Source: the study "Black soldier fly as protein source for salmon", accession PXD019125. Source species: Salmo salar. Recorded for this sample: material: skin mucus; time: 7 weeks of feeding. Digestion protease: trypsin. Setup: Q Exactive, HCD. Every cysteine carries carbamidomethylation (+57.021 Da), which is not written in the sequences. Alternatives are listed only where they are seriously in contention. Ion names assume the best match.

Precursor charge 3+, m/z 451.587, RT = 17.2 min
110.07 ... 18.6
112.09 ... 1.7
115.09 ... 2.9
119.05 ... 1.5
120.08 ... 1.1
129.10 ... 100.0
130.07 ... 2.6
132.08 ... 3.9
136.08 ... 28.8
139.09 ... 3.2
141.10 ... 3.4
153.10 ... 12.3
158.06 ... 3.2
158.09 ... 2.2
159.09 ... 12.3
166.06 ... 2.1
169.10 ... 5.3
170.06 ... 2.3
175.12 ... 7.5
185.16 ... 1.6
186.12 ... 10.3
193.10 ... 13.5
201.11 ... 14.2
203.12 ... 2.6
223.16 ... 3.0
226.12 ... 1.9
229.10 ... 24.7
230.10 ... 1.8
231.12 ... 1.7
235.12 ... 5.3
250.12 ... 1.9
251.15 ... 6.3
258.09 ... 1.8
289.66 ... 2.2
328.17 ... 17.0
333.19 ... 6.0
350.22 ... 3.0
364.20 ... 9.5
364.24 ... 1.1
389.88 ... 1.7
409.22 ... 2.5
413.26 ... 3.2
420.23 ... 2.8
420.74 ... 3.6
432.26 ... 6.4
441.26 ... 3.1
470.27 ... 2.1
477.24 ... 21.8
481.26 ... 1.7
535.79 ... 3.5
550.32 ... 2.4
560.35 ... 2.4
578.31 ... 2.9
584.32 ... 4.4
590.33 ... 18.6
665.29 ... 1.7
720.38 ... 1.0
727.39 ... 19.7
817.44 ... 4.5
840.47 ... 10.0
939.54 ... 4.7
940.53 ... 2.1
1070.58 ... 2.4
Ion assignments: 110.07 [immonium H], 112.09 [immonium R-NH3], 158.09 [y1-NH3+], 169.10 [b2-NH3+], 175.12 [y1+], 186.12 [b2+], 328.17 [PMV internal], 350.22 [VIH internal], 364.20 [y7++], 364.24 [IHL internal], 389.88 [y11+++], 420.23 [y4+], 420.74 [y8++], 441.26 [PMVI internal], 470.27 [y9++], 477.24 [y5+], 481.26 [MVIH internal], 535.79 [y10++], 578.31 [PMVIH internal], 584.32 [y11++], 590.33 [y6+], 727.39 [y7+], 840.47 [y8+], 939.54 [y9+], 1070.58 [y10+]
Top hit: GKPMVIHLGGTSR, 0.99
Modified residues: none
Calculated monoisotopic mass: 1351.7394 Da
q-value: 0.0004
Stretches of unproven order: G1-K2, G10-S12